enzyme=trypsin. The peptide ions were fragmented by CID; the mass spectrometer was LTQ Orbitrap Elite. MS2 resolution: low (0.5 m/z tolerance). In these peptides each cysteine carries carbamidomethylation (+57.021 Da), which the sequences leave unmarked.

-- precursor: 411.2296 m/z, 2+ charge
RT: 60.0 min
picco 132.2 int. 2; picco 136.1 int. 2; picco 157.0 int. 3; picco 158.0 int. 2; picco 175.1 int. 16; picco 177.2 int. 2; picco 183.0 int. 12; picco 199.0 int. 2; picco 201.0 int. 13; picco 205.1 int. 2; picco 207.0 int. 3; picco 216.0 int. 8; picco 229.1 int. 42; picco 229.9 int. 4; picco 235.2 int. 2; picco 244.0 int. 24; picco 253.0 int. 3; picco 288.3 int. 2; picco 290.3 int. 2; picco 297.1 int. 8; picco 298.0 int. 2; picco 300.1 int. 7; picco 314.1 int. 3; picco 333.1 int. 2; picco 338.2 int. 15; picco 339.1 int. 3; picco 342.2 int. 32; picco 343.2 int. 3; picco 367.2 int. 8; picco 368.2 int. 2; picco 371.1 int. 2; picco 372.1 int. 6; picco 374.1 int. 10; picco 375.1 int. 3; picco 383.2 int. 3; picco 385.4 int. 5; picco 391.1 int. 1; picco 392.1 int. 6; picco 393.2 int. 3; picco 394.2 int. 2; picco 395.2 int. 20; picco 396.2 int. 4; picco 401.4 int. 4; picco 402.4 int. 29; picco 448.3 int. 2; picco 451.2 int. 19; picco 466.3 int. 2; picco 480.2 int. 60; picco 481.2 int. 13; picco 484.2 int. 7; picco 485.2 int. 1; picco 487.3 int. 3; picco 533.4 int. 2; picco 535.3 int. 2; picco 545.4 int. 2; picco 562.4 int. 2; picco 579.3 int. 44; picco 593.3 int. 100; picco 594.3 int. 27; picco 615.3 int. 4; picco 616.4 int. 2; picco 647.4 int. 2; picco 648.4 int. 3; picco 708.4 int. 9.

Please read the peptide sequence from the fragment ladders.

From precursor m/z 411.2296 and charge 2+, the neutral mass comes to 820.445 Da.

Reading from the C-terminal end, the y series starts at water plus a proton (19.018):
y1 175.1: +156.1 = R
y2 338.2: +163.1 = Y
y4 480.2: +142.0 = possibly A + A
y5 593.3: +113.1 = L/I
y6 708.4: +115.1 = D
Mass difference, last y ion to MH+: 113.1 = L/I

b-ion ladder, read starting at the N-terminus, from a single proton (1.007):
b2 229.1: +228.1 = tentatively D + L/I, or E + V, or M + P, or N + N, order unknown
b3 342.2: +113.1 = L/I
b5 484.2: +142.0 = possibly A + A
b6 647.4: +163.2 = Y
MH+ less water exceeds the last b ion by 156.0, corresponding to R

From these steps alone: LDL[142.0]YR. Read L as L or I.

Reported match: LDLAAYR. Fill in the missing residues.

AA weighs 142.074, for the gap of 142.0.
The peptide's calculated mass is 820.444 Da.

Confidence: confident
Fragment matches: 157.0 is y1-H2O | 175.1 is y1 | 201.0 is a2 | 229.1 is b2 | 297.1 is y5++ | 314.1 is a3 | 338.2 is y2 | 342.2 is b3 | 392.1 is y3-NH3 | 395.2 is b4-H2O | 396.2 is b4-H2O isotope | 402.4 is p-H2O++ | 466.3 is b5-H2O | 480.2 is y4 | 481.2 is y4 isotope | 484.2 is b5 | 485.2 is b5 isotope | 593.3 is y5 | 594.3 is y5 isotope | 647.4 is b6 | 708.4 is y6